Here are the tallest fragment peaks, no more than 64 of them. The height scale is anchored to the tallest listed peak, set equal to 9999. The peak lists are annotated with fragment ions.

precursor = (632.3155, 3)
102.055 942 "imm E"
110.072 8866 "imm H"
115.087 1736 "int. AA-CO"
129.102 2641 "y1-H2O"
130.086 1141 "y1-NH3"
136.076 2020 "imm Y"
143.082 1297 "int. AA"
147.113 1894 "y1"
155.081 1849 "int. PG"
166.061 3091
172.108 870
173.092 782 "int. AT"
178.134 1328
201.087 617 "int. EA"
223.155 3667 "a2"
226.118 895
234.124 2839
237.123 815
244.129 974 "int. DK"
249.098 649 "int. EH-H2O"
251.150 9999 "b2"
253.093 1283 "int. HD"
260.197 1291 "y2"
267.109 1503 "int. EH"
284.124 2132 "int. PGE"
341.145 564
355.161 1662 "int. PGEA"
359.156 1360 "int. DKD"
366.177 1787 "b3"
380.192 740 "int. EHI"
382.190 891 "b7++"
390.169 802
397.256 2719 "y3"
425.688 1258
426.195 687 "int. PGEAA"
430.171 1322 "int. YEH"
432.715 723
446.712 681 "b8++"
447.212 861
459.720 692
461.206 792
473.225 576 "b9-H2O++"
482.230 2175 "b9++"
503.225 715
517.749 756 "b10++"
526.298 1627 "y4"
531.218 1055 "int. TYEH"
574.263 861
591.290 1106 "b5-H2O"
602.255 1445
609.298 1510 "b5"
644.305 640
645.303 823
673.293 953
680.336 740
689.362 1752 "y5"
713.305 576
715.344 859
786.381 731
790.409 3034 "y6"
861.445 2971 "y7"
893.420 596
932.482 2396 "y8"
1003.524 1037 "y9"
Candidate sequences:
- LHDKDPGEAAATYEHIK (high, 99%)
Chemical formula: C83H127N23O28
Monoisotopic mass: 1893.9221 Da
Precursor mass error: +1.4 ppm
Explained intensity: 76%
Backbone bonds with an ion: 13 of 16
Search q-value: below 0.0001
Species: Mus musculus
Precursor neutral mass: 1893.925 Da

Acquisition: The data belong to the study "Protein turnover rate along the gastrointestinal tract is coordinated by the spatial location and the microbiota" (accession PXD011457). The sample analysed here came from Mus musculus. Sample conditions: fraction: SAX fraction pH 3. The proteins underwent trypsin digestion. The method of fragmentation was HCD.